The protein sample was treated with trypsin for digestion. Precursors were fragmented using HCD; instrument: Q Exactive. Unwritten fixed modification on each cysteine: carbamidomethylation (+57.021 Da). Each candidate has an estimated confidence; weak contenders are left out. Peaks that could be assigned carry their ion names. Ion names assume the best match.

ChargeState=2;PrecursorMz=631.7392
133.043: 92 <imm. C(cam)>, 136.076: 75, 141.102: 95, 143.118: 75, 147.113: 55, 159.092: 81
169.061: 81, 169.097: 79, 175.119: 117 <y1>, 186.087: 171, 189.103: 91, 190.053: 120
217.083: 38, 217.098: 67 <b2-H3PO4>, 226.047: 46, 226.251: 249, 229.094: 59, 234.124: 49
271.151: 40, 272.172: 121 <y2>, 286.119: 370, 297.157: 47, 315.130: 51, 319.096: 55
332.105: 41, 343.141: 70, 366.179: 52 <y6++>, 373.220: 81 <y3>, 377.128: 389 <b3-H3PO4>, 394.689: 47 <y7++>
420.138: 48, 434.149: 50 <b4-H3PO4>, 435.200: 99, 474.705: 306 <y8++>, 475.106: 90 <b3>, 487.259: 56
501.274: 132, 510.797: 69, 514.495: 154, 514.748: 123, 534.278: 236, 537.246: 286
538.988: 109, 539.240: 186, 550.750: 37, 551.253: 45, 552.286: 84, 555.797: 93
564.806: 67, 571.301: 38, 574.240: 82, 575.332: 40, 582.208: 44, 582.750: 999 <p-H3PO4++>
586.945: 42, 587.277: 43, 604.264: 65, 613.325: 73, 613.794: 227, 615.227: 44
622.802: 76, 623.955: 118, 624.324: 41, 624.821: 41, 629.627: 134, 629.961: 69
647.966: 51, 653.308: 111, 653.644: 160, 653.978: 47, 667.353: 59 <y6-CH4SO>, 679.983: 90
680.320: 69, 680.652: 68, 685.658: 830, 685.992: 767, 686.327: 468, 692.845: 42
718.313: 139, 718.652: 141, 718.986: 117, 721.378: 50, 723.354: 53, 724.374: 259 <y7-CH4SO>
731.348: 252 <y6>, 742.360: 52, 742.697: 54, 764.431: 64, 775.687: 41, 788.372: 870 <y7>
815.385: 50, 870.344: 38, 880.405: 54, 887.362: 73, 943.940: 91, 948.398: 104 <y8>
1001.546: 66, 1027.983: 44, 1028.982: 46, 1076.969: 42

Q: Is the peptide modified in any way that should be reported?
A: Yes. Reportable: phosphorylation on S1 and oxidation on M7.

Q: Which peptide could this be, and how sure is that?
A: S[Phospho]FCGPNM[Oxidation]TPR (secure, 99%)

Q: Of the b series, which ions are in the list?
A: b3.

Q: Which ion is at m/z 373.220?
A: m/z 373.220 is identified as y3, representing the last 3 residues (TPR), charge 1+.